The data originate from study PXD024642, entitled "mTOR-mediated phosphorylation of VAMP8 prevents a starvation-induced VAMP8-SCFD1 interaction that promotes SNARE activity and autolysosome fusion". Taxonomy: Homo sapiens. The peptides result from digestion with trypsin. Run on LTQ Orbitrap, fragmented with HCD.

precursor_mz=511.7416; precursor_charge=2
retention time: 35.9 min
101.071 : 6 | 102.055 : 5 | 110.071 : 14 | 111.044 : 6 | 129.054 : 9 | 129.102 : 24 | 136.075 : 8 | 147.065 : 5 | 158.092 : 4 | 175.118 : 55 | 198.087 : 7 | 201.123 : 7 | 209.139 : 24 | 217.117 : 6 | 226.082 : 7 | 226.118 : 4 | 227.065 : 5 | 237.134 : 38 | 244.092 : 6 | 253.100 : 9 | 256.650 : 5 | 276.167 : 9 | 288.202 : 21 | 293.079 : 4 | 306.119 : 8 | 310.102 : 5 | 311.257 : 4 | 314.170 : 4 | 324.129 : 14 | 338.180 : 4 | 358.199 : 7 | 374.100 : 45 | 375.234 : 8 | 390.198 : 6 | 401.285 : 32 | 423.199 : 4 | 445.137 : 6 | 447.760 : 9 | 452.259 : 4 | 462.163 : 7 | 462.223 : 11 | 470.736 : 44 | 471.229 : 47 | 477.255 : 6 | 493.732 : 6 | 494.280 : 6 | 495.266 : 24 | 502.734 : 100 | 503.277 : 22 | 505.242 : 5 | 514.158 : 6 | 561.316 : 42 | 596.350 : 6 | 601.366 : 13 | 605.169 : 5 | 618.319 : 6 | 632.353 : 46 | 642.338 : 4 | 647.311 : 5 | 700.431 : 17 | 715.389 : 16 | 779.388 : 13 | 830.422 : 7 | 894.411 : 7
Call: QDM[+15.9949]AC[+57.0215]LIR
Certainty: 0.99
Next best: -
Modified residues: oxidation on M3 and carbamidomethylation on C5
Molecular formula: C40H71N13O14S2
Calculated mass: 1021.4685 Da
Precursor error: +0.2 ppm
Share of listed intensity explained: 48%
Cleavages seen: 7 of 7
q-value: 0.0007
Observed mass: 1021.469 Da
Order taken from the database: none
Peak labels:
175.118 → y1
288.202 → y2
401.285 → y3
561.316 → y4
632.353 → y5
779.388 → y6
390.198 → y6^2
894.411 → y7
244.092 → b2
462.163 → b4
158.092 → y1-NH3
715.389 → y6-CH4SO
358.199 → y6-CH4SO^2
830.422 → y7-CH4SO
226.082 → b2-H2O
227.065 → b2-NH3
374.100 → b3-NH3
445.137 → b4-NH3
605.169 → b5-NH3
101.071 → a1
502.734 → precursor-H2O^2